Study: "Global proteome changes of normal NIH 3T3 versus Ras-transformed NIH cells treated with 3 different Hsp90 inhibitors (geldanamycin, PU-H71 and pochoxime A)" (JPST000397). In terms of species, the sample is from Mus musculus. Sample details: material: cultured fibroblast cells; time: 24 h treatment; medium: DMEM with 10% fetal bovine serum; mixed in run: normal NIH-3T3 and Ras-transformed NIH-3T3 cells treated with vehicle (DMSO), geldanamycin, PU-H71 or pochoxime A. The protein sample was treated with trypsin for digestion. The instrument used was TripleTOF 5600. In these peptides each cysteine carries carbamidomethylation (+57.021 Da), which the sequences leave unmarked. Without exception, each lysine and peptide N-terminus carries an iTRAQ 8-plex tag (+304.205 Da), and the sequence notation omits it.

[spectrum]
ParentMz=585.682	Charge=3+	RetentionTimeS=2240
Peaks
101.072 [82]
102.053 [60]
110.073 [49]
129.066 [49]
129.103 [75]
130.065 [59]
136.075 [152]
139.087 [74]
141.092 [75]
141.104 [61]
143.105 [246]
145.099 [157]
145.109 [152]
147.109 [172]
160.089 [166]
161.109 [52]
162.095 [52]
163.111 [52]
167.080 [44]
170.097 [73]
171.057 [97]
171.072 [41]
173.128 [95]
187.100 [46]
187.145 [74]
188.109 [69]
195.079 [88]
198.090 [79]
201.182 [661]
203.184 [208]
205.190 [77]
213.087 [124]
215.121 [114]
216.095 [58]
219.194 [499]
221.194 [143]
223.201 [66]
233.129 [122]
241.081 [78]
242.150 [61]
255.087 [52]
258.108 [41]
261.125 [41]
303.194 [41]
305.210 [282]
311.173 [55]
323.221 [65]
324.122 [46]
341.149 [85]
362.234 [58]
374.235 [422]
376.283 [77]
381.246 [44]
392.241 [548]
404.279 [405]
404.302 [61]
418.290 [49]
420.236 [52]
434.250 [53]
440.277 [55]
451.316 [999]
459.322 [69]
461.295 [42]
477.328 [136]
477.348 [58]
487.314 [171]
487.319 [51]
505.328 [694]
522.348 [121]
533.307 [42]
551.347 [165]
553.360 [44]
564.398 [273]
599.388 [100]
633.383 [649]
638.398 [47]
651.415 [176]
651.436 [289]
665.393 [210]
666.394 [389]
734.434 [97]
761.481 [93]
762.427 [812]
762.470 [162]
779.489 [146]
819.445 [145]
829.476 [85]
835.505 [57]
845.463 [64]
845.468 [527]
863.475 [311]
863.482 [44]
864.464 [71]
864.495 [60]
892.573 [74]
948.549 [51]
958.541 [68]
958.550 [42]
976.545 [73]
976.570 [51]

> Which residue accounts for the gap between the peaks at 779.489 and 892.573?
A residue mass of 113.084, that of leucine or isoleucine (L/I), matches the observed gap of 113.084.

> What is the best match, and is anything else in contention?
1. SLQETIQSLK, 99%

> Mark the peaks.
y1 451.316, b4 762.427, b2 505.328, b3 633.383, b1 392.241, b5-H2O 845.468, b5 863.475, y3 651.436, whole tag 305.210, y2 564.398, y4-NH3 762.470, y4 779.489, a2 477.328, a4 734.434, y4-H2O 761.481, imm. Q 101.072, y5 892.573, imm. E 102.053, b2-H2O 487.319, b6 976.570, y4-H2O^2 381.246, b6-H2O 958.550

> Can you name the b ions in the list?
b1, b2, b3, b4, b5 and b6.

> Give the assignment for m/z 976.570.
m/z 976.570 is due to b6, that is, the first 6 residues (SLQETI), charge 1+.

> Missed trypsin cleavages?
The peptide contains none.

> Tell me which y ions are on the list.
y1, y2, y3, y4 and y5.